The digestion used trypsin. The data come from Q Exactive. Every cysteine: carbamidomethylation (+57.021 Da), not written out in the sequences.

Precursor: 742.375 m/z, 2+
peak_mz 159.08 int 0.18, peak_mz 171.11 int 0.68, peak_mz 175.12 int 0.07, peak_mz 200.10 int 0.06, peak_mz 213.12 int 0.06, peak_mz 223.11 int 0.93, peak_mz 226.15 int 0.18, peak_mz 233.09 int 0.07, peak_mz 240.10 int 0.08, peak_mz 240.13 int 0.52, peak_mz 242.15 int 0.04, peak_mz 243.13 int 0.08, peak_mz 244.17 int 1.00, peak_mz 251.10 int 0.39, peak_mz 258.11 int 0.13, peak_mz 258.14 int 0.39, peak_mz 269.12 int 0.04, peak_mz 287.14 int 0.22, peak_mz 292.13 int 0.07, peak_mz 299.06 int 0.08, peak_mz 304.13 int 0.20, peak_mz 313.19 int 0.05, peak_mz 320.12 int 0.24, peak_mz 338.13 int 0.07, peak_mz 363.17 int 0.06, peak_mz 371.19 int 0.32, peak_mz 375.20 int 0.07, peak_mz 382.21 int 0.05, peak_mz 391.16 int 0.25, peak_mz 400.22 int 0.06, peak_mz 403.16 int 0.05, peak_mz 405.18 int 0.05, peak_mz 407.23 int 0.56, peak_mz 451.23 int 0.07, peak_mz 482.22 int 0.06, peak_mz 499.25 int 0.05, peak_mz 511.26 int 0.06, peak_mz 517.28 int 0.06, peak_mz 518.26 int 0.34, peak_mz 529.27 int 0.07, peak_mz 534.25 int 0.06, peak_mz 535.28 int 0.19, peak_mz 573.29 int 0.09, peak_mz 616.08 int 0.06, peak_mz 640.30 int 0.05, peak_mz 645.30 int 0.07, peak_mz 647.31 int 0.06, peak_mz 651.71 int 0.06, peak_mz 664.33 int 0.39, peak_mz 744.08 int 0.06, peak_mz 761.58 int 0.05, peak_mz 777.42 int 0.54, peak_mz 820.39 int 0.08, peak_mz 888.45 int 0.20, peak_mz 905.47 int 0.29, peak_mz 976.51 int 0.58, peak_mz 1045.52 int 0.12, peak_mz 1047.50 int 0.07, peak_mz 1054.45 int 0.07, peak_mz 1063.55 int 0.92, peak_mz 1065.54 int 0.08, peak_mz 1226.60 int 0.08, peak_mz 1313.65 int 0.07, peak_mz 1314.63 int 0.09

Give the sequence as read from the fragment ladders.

The precursor is at m/z 742.375, its charge is 2+, and its neutral mass is 1482.735 Da.

y series (read from the C-terminus; start 19.018, water plus a proton):
y2 244.17: +225.15 = a mass that would fit K + P
y3 407.23: +163.06 = Y
y4 535.28: +128.05 = Q
y5 664.33: +129.05 = E
y6 777.42: +113.09 = L/I
y7 905.47: +128.05 = Q
y8 976.51: +71.04 = A
y9 1063.55: +87.04 = S
y10 1226.60: +163.05 = Y
y11 1313.65: +87.05 = S
Interval from the last y ion to the full peptide (MH+): 170.09 = a mass that would fit A + V, or G + L/I

b ladder, starting at 1.007 for a proton, read from the N-terminus:
b2 171.11: +170.10 = a mass that would fit A + V, or G + L/I
b3 258.14: +87.03 = S

Partial sequence: [170.10 Da]SYSAQLEQY[225.15 Da]. L = Leu or Ile.

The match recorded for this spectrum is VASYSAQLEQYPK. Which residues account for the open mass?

170.10 Da is VA, whose residues add up to 170.106.
225.15 Da is PK, whose residues add up to 225.148.
Calculated mass 1482.735 Da; observed 1482.735 Da.

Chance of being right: 0.99
Peak labels: 159.08 int. AS | 171.11 b2 | 200.10 int. AQ | 223.11 int. SY-CO | 226.15 y2-H2O | 233.09 int. SY-H2O | 240.10 int. EQ-H2O | 240.13 b3-H2O | 242.15 int. QL | 243.13 int. LE | 244.17 y2 | 251.10 int. SY | 258.11 int. EQ | 258.14 b3 | 269.12 int. SAQ-H2O | 287.14 int. SAQ | 292.13 int. QY | 313.19 int. AQL | 320.12 int. SYS-H2O | 338.13 int. SYS | 371.19 int. QLE | 400.22 int. SAQL | 407.23 y3 | 499.25 int. QLEQ | 517.28 y4-H2O | 518.26 y4-NH3 | 534.25 int. LEQY | 535.28 y4 | 647.31 y5-NH3 | 664.33 y5 | 777.42 y6 | 888.45 y7-NH3 | 905.47 y7 | 976.51 y8 | 1045.52 y9-H2O | 1063.55 y9 | 1226.60 y10 | 1313.65 y11